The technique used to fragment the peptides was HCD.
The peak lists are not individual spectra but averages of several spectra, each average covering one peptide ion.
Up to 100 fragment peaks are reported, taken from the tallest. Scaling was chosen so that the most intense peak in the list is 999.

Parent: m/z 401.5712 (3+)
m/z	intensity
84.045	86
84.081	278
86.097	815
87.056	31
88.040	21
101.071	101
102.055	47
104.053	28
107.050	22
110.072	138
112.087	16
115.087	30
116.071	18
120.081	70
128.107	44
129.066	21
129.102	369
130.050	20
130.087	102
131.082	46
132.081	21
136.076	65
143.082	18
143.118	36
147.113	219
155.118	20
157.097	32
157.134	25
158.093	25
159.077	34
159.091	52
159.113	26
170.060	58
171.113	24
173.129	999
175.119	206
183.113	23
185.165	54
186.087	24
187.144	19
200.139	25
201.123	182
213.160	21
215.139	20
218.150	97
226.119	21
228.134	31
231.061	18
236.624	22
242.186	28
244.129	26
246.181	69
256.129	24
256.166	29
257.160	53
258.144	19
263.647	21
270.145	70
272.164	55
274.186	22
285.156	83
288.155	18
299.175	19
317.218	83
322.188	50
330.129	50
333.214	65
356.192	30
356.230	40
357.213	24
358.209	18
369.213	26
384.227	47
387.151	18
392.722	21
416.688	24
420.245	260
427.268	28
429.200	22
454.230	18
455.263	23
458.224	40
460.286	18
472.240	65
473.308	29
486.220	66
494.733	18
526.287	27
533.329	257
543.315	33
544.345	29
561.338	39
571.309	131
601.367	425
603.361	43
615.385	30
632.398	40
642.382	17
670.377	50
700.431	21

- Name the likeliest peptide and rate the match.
  LKDDVVISSVK
How sure: firm

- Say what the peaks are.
  84.081 → Imm-K-NH3
86.097 → Imm-L/I
88.040 → Imm-D
129.102 → y1-H2O
130.087 → y1-NH3
147.113 → y1
236.624 → b4²⁺
242.186 → b2
246.181 → y2
270.145 → int. ISS-H2O
288.155 → int. ISS
330.129 → int. DDV
333.214 → y3
357.213 → b3
420.245 → y4
429.200 → int. DDVV
454.230 → b4-H2O
458.224 → int. KDDV
472.240 → b4
533.329 → y5
543.315 → a5
571.309 → b5
632.398 → y6
642.382 → a6
670.377 → b6

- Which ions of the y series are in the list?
  y1, y2, y3, y4, y5 and y6.

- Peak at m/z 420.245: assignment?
  The ion observed at m/z 420.245 is y4. It represents the last 4 residues (SSVK), charge 1+.

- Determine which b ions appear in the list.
  b2, b3, b4, b5 and b6.